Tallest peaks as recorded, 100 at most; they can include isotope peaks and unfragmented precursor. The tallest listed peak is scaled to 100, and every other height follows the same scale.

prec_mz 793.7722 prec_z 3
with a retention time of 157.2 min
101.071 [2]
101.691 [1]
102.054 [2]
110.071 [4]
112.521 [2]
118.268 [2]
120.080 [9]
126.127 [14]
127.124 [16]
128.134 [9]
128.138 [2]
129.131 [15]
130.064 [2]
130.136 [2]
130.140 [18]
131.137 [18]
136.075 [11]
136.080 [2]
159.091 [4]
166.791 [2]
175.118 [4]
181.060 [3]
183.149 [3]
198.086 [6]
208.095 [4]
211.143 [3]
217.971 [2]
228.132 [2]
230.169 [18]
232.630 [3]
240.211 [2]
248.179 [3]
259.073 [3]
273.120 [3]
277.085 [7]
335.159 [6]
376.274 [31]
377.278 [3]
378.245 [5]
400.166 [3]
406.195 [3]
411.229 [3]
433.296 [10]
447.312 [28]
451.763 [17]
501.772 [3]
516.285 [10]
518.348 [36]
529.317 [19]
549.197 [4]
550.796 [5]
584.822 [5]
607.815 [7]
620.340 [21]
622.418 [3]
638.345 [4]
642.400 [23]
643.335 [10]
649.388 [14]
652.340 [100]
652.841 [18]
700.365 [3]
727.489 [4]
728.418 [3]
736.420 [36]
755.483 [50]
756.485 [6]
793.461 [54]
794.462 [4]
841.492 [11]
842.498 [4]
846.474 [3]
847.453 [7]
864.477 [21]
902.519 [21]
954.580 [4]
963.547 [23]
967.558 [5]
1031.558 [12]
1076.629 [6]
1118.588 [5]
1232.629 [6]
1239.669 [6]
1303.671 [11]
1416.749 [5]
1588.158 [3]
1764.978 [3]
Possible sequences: {"(tmt)-ALDLLM(ox)ESNAIVQSMAAK(tmt)": "almost certain, 99%"}
Formula: C97[13C]8H181N23[15N]2O32S2; Mass error: -0.3 ppm; Backbone bonds with an ion: 15 of 17; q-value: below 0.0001; Neutral mass: 2378.295 Da; Order not shown by the fragments: A1-D3
Fragment annotation: b5 (755.483), y3 (518.348), y5 (736.420), y1 (376.274), y2 (447.312), b4 (642.400), y7 (963.547), y6 (864.477), b6 (902.519), b3 (529.317), intact tag (230.169), reporter (130.140), reporter (131.137), reporter (127.124), reporter (129.131), y4 (649.388), reporter (126.127), b7 (1031.558), b10 (1303.671), reporter (128.134), y6-17 (847.453), internal M(ox)E (277.085), y8 (1076.629), b5+i (756.485), b9 (1232.629), b10-64 (1239.669), b8 (1118.588), b7-64 (967.558), b11 (1416.749), a5 (727.489), y6-18 (846.474), y1+i (377.278), internal SNA (273.120), internal M(ox)E-18 (259.073), internal VQ (228.132), immonium Q (101.071), immonium E (102.054), reporter (130.136), reporter (128.138)

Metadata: organism=Felis catus. The proteins had been digested by trypsin. Instrument of acquisition: Orbitrap Fusion Lumos.